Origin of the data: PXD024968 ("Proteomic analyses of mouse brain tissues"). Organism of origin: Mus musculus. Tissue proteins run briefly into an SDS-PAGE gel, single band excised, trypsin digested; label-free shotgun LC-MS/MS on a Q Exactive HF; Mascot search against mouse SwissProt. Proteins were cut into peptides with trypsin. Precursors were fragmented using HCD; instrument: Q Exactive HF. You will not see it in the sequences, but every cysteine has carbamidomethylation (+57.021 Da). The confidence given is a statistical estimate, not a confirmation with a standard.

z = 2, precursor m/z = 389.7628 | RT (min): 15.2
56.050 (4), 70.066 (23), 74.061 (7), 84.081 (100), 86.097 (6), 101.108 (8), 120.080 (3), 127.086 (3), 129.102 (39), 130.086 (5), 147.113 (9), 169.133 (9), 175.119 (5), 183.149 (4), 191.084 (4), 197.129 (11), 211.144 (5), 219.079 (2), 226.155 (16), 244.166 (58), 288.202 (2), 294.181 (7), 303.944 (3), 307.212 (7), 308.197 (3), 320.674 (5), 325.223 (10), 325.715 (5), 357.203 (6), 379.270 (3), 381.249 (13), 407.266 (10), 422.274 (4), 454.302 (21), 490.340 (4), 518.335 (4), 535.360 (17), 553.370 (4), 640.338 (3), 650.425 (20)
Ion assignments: y1+ +K (147.113), y2+ +P (244.166), y4+ +PI (454.302), y5+ +V (553.370), y6+ +P (650.425), y6++ (325.715), b2+ +KP (226.155), b3+ +V (325.223), b4+ +P (422.274), b5+ +I (535.360), y1-H2O+ (129.102), y1-NH3+ (130.086), b3-H2O+ (307.212), b3-NH3+ (308.197), b5-NH3+ (518.335), a1+ (101.108), precursor-NH3++ (381.249), internal PV-CO (169.133), internal PI-CO (183.149), internal PV (197.129), internal PI (211.144), internal PVP (294.181), internal PVPI (407.266), imm P (70.066), imm K-NH3 (84.081), imm L/I (86.097)
Shortlist:
1. KPVPIPK	0.99
Monoisotopic mass: 777.5113 Da
Error: -0.3 ppm
Explained intensity: 88%
Backbone bonds with an ion: 6 of 6
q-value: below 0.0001
Neutral mass: 777.511 Da